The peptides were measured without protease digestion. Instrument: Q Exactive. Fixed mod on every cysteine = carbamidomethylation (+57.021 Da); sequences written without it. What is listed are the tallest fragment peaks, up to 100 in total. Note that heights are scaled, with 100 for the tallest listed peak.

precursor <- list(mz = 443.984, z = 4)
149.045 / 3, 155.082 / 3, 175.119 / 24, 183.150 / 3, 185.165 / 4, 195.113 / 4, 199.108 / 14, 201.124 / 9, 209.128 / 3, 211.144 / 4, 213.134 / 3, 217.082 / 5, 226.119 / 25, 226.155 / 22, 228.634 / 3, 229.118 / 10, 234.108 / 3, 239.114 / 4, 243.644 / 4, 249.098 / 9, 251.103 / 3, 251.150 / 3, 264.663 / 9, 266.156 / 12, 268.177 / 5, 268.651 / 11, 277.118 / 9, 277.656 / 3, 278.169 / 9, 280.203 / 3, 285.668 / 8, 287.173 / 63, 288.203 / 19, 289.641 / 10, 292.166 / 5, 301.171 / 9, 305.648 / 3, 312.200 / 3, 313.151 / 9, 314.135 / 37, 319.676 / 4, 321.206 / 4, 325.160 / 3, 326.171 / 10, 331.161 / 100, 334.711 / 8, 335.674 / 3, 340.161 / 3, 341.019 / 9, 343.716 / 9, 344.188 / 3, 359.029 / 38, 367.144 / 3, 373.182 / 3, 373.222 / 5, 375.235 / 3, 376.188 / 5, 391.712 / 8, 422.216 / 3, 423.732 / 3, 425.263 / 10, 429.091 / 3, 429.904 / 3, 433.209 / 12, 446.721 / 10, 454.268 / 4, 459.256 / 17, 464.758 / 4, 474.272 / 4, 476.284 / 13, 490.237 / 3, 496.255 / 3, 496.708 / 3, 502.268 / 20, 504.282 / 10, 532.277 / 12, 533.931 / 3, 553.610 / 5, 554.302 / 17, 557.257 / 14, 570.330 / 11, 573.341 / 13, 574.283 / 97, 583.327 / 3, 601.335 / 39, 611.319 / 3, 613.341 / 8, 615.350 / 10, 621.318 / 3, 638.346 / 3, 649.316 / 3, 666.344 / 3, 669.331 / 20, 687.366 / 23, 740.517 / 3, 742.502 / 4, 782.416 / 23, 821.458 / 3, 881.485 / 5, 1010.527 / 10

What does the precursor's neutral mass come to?
That works out to 1771.907 Da: (m/z − 1.00728) × 4.

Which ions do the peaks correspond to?
175.119 (y1 +R); 288.203 (y2 +I); 425.263 (y3 +H); 213.134 (y3(2+)); 554.302 (y4 +E); 277.656 (y4(2+)); 669.331 (y5 +D); 782.416 (y6 +L); 391.712 (y6(2+)); 881.485 (y7 +V); 1010.527 (y8 +E); 199.108 (b4(3+)); 666.344 (b5 +A); 446.721 (b7(2+) +PE); 496.255 (b8(2+) +V); 268.651 (y4-H2O(2+)); 268.177 (b2-NH3); 289.641 (b4-NH3(2+)); 649.316 (b5-NH3); 325.160 (b5-NH3(2+)); 638.346 (a5)

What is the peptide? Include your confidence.
KRYM[Oxidation]APEVLDEHIR
Confidence in the match: very high, 99%

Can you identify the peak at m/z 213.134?
m/z 213.134 is labelled y3(2+), which refers to the last 3 residues (HIR), charge 2+.

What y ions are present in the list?
y1, y2, y3, y4, y5, y6, y7 and y8.